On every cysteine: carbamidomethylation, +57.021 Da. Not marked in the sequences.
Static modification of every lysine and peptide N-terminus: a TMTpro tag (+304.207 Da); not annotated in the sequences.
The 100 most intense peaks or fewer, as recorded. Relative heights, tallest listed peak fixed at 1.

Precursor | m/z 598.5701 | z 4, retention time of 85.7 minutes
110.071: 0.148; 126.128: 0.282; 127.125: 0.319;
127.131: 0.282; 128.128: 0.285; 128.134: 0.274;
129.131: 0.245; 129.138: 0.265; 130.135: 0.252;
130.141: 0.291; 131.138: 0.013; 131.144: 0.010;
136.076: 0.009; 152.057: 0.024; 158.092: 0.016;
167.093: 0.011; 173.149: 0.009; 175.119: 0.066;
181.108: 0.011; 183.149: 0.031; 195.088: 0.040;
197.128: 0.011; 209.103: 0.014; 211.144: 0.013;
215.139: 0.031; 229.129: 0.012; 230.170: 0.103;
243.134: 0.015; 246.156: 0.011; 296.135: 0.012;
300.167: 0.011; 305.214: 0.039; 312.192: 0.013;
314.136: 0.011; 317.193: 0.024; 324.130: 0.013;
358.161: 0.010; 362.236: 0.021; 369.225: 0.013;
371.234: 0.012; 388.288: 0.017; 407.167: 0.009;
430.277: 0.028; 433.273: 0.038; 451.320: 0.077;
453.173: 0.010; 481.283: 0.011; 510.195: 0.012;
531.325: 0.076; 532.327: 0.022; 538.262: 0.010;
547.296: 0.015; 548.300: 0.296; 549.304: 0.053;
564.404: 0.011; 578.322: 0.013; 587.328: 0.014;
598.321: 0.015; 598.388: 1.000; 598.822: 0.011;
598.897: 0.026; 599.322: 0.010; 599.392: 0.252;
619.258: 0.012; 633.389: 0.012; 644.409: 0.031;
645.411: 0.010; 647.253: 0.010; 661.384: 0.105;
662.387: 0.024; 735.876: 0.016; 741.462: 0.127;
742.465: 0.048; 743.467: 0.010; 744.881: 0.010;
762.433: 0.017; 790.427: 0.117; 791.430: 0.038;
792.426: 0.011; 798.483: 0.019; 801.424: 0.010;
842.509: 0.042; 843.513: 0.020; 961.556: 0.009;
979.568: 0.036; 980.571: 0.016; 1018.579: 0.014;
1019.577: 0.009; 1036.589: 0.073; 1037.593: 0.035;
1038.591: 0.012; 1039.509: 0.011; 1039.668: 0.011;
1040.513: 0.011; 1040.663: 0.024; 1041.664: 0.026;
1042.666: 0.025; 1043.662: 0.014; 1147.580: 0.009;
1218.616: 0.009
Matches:
- GADLEIEDAHGHTPLTLAAR (99%)
Modified residues: only the fixed ones | Precursor mass error: -0.1 ppm | Share of listed intensity explained: 72% | Cleavages seen: 18 of 19 | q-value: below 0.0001 | Organism: Homo sapiens | Residues the ladder does not order: E7-D8
Annotated peaks: [(110.071, "immonium H"), (126.128, "tag reporter"), (127.125, "tag reporter"), (127.131, "tag reporter"), (128.128, "tag reporter"), (128.134, "tag reporter"), (129.131, "tag reporter"), (129.138, "tag reporter"), (130.135, "tag reporter"), (130.141, "tag reporter"), (131.138, "tag reporter"), (131.144, "tag reporter"), (158.092, "y1-NH3"), (167.093, "int(HG-CO)"), (175.119, "y1"), (181.108, "int(AH-CO)"), (183.149, "int(PL-CO)"), (195.088, "int(HG)"), (197.128, "int(LT-H2O)"), (209.103, "int(AH)"), (211.144, "int(PL)"), (215.139, "int(LT)"), (229.129, "y2-NH3"), (243.134, "int(LE)"), (246.156, "y2"), (296.135, "int(GHT)"), (300.167, "y3-NH3"), (305.214, "tag ion"), (312.192, "int(TPL)"), (317.193, "y3"), (324.130, "int(DAH)"), (358.161, "int(DLE)"), (362.236, "b1"), (371.234, "y7^2"), (430.277, "y4"), (433.273, "b2"), (453.173, "int(EDAH)"), (481.283, "y9-H2O^2"), (531.325, "y5"), (532.327, "y5 isotope"), (548.300, "b3"), (549.304, "b3 isotope"), (578.322, "y11-H2O^2"), (587.328, "y11^2"), (633.389, "a4"), (644.409, "y6"), (645.411, "y6 isotope"), (661.384, "b4"), (662.387, "b4 isotope"), (735.876, "y14-H2O^2"), (741.462, "y7"), (742.465, "y7 isotope"), (743.467, "y7 2nd isotope"), (744.881, "y14^2"), (762.433, "a5"), (790.427, "b5"), (791.430, "b5 isotope"), (792.426, "b5 2nd isotope"), (801.424, "y15^2"), (842.509, "y8"), (843.513, "y8 isotope"), (961.556, "y9-H2O"), (979.568, "y9"), (980.571, "y9 isotope"), (1018.579, "y10-H2O"), (1019.577, "y10-H2O isotope"), (1036.589, "y10"), (1037.593, "y10 isotope"), (1038.591, "y10 2nd isotope"), (1147.580, "b8"), (1218.616, "b9")]

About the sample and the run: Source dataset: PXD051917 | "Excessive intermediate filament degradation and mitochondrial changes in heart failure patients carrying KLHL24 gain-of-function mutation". Material from Homo sapiens was analysed. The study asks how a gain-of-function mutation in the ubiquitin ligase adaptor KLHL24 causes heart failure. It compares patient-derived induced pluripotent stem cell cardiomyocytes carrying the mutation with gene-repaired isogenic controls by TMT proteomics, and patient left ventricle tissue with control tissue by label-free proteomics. Enzyme: trypsin. The instrument in this experiment was Orbitrap Exploris 480; ions were fragmented by HCD.